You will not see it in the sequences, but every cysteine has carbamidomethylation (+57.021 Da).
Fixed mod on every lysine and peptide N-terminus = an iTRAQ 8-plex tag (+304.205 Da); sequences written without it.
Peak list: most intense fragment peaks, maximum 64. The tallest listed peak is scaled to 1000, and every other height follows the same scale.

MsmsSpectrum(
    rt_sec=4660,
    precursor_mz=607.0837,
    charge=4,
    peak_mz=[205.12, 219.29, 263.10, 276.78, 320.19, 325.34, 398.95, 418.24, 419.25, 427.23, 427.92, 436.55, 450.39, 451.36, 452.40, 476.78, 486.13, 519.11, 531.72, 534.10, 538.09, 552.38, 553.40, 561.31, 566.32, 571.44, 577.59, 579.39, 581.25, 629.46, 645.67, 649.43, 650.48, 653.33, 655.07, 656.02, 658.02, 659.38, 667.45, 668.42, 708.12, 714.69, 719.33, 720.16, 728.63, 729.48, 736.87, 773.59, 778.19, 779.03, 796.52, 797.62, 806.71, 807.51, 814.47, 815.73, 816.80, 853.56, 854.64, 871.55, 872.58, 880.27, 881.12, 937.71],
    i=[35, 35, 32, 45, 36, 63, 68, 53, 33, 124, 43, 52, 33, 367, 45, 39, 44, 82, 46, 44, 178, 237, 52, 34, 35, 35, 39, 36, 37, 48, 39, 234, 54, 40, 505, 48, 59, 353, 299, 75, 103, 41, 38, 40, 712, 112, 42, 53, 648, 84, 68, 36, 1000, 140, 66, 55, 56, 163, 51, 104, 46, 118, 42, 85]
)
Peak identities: 451.36 [y1 +K] | 552.38 [y2 +T] | 667.45 [y3 +D] | 814.47 [y4 +F] | 871.55 [y5 +G] | 418.24 [b1 +L] | 655.07 [b8^2] | 728.63 [b9^2 +F] | 778.19 [b10^2 +V] | 806.71 [b11^2 +G] | 880.27 [b12^2 +F] | 937.71 [b13^2 +D] | 649.43 [y3-H2O] | 796.52 [y4-H2O] | 452.40 [y1 13C] | 553.40 [y2 13C] | 668.42 [y3 13C] | 797.62 [y4-H2O 13C] | 872.58 [y5 13C]
Call: LRFEDTLEFVGFDTK
Confidence: 0.99
Competing matches: none found
Chemical formula: C98[13C]14H173N25[15N]2O32
Mass error: -3.8 ppm
Matched intensity: 62%
Bond coverage: 8 of 14
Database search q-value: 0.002
Protein: Cullin-4B (Cul4b, A6JMK5)
Precursor neutral mass: 2424.306 Da

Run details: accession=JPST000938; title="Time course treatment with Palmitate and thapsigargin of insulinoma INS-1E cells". Derived from Rattus rattus. Conditions of this sample: material: INS-1E insulinoma cells; strain: INS-1E. Proteins were cut into peptides with trypsin. The spectra come from LTQ Orbitrap Velos, and fragmentation was by CID. Fragment tolerance: 0.5 m/z.